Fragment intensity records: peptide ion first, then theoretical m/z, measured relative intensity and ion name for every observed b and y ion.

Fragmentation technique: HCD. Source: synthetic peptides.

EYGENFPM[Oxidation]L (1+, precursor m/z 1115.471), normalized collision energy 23
376.190=100 "y3"
523.258=14 "y4"
593.220=1 "b5"
637.301=5 "y5"
740.289=26 "b6"
823.365=5 "y7"
837.341=2 "b7"
984.377=3 "b8"

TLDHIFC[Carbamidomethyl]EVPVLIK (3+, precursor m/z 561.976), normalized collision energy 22
147.113=2 "y1"
187.144=10 "y3(2+)"
215.139=6 "b2"
260.197=2 "y2"
285.205=22 "y5(2+)"
334.739=3 "y6(2+)"
364.192=2 "b6(2+)"
373.281=3 "y3"
444.208=8 "b7(2+)"
472.349=1 "y4"
479.276=6 "y8(2+)"
508.729=35 "b8(2+)"
552.810=2 "y9(2+)"
558.263=18 "b9(2+)"
569.402=100 "y5"
580.309=4 "b5"
656.324=1 "b11(2+)"
668.471=11 "y6"
712.866=1 "b12(2+)"
727.377=10 "b6"
735.395=29 "y12(2+)"
791.937=5 "y13(2+)"
797.513=12 "y7"
887.408=5 "b7"
957.544=4 "y8"
1016.451=41 "b8"
1104.612=1 "y9"
1115.519=9 "b9"

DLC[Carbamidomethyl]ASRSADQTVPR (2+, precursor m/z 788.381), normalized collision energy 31
175.119=5 "y1"
229.118=2 "b2"
272.172=20 "y2"
371.240=3 "y3"
389.149=7 "b3"
600.346=78 "y5"
603.264=3 "b11(2+)"
703.319=4 "b6"
715.373=4 "y6"
730.867=100 "y13(2+)"
786.410=5 "y7"
861.388=9 "b8"
873.442=13 "y8"
976.415=72 "b9"
1104.474=4 "b10"
1205.521=6 "b11"
1304.590=18 "b12"
1401.643=2 "b13"

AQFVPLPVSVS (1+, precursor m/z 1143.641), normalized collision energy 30
200.103=46 "b2"
292.150=6 "y3"
347.171=86 "b3"
446.240=20 "b4"
488.271=100 "y5"
543.293=9 "b5"
601.356=4 "y6"
656.377=7 "b6"
698.408=35 "y7"
753.429=3 "b7"
797.477=4 "y8"
852.498=2 "b8"
939.530=1 "b9"

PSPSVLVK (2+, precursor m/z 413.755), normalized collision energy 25
147.113=7 "y1"
185.092=41 "b2"
246.181=3 "y2"
321.713=27 "y6(2+)"
359.265=3 "y3"
365.229=1 "y7(2+)"
458.334=2 "y4"
468.245=2 "b5"
545.366=5 "y5"
581.329=6 "b6"
642.419=100 "y6"
680.398=2 "b7"
729.451=37 "y7"

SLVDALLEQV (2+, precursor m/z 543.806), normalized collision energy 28
118.086=58 "y1"
201.123=100 "b2"
246.145=93 "y2"
375.187=33 "y3"
486.256=64 "b5"
599.340=93 "b6"
712.424=48 "b7"
841.467=38 "b8"

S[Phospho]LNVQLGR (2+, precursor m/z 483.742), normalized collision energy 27
175.119=4 "y1"
232.140=18 "y2"
281.090=5 "b2"
286.679=2 "y5(2+)"
343.701=6 "y6(2+)"
345.224=28 "y3"
395.133=6 "b3"
473.283=66 "y4"
494.201=2 "b4"
572.352=100 "y5"
686.394=56 "y6"
799.478=4 "y7"

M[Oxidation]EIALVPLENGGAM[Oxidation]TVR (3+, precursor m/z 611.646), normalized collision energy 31
175.119=28 "y1"
274.187=4 "y2"
277.085=33 "b2"
297.157=2 "y5(2+)"
354.179=2 "y7(2+)"
375.235=3 "y3"
390.169=53 "b3"
411.200=1 "y8(2+)"
461.206=55 "b4"
475.722=1 "y9(2+)"
522.270=15 "y4"
574.291=63 "b5"
580.790=33 "y11(2+)"
593.308=11 "y5"
630.324=6 "y12(2+)"
650.329=22 "y6"
673.359=100 "b6"
707.350=37 "y7"
770.412=8 "b7"
821.393=44 "y8"
883.496=3 "b8"
950.436=31 "y9"
1012.538=2 "b9"
1063.520=6 "y10"
1160.573=11 "y11"

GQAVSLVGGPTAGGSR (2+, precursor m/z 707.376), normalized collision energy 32
175.119=4 "y1"
186.087=33 "b2"
257.124=51 "b3"
319.172=2 "y3"
356.193=7 "b4"
376.194=6 "y4"
443.225=3 "b5"
447.231=2 "y5"
556.309=5 "b6"
645.331=13 "y7"
655.377=2 "b7"
702.353=25 "y8"
759.374=100 "y9"
858.443=53 "y10"
971.527=18 "y11"
1058.559=56 "y12"
1157.627=9 "y13"
1228.664=7 "y14"

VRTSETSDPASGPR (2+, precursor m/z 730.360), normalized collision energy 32
175.119=2 "y1"
256.177=2 "b2"
329.193=1 "y3"
416.225=1 "y4"
573.299=3 "b5"
584.315=100 "y6"
699.342=3 "y7"
786.374=2 "y8"
876.406=83 "b8"
887.422=5 "y9"
1016.464=2 "y10"
1044.496=2 "b10"
1103.496=2 "y11"
1131.528=1 "b11"
1188.549=2 "b12"
1204.544=6 "y12"